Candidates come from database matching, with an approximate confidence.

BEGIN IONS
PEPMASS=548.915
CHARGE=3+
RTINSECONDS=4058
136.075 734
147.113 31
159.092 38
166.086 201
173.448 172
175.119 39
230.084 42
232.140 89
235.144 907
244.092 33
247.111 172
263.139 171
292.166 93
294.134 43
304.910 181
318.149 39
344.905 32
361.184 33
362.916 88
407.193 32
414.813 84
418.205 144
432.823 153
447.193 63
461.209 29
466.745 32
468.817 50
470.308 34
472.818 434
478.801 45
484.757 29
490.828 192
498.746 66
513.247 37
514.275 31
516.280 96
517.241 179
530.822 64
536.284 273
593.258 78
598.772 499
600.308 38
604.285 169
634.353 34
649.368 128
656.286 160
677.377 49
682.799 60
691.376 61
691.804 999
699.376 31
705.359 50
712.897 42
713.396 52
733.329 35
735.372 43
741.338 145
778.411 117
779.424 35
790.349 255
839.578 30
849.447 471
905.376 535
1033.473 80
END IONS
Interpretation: YVADYKDGEWGEGR, 99%
PTMs: none
Formula: C73H101N19O25
Explained intensity: 58%
Cleavages seen: 13 of 13
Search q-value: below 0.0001
From protein: branched-chain-amino-acid transaminase (ilvE, C0CTX8)
Location: 27-40
Organism: [Clostridium] asparagiforme
Neutral mass: 1643.723 Da
Peak annotations:
m/z 136.075: imm Y
m/z 159.092: imm W
m/z 175.119: y1
m/z 232.140: y2
m/z 235.144: a2
m/z 244.092: int(GEG)
m/z 263.139: b2
m/z 292.166: int(YK)
m/z 294.134: y5-17^2+
m/z 361.184: y3
m/z 407.193: int(DYK)
m/z 418.205: y4
m/z 517.241: y9^2+
m/z 598.772: y10^2+
m/z 604.285: y5
m/z 656.286: y11^2+
m/z 682.799: y12-18^2+
m/z 691.804: y12^2+
m/z 733.329: y6
m/z 741.338: y13^2+
m/z 790.349: y7
m/z 905.376: y8
m/z 1033.473: y9

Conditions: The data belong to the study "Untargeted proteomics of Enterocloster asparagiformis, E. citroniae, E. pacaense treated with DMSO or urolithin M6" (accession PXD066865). Anaerobic cultures treated 4 h with 50 µM urolithin M6 or DMSO; cells pelleted, PBS-washed, sonicated in Tris/NaCl lysis buffer with protease inhibitors; soluble proteins analysed by untargeted LC-MS/MS on an Orbitrap Fusion. Sample details: material: cell lysate; treatment: vehicle (DMSO); time: 4 h. Enzyme: trypsin. Acquired on Orbitrap Fusion.